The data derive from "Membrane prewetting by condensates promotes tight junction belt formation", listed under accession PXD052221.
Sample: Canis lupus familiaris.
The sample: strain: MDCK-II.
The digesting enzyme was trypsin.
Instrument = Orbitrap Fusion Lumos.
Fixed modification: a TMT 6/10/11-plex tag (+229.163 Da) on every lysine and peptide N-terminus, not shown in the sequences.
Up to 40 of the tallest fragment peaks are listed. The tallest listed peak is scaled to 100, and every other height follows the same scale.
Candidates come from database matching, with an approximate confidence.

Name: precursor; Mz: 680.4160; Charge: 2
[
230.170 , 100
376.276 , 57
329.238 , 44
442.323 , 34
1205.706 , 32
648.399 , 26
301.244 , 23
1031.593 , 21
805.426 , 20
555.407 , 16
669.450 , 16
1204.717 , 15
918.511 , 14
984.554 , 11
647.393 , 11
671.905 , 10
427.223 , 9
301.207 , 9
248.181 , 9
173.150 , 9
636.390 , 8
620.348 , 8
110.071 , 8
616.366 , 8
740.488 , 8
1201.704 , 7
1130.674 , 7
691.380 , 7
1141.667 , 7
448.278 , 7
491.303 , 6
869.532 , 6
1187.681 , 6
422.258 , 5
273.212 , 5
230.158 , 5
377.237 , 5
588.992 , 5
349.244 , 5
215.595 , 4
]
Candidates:
#1 VLLNAEDK, probability 0.99
Modifications: only the fixed ones | Formula: C55[13C]8H108N12[15N]2O18 | Calculated monoisotopic mass: 1358.8175 Da | Precursor mass error: -0.0 ppm | Share of listed intensity explained: 65% | Bond coverage: 7 of 7 | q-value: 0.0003 | From protein: Vacuolar protein sorting-associated protein 33B (VPS33B, A0A8P0TLS4) | Taxon: Canis lupus | Measured neutral mass: 1358.817 Da
Fragment matches:
m/z 376.276: y1+
m/z 491.303: y2+
m/z 620.348: y3+
m/z 691.380: y4+
m/z 805.426: y5+
m/z 918.511: y6+
m/z 1031.593: y7+
m/z 329.238: b1+
m/z 442.323: b2+
m/z 555.407: b3+
m/z 669.450: b4+
m/z 740.488: b5+
m/z 869.532: b6+
m/z 984.554: b7+
m/z 301.244: a1+
m/z 671.905: prec-NH3++
m/z 230.170: whole tag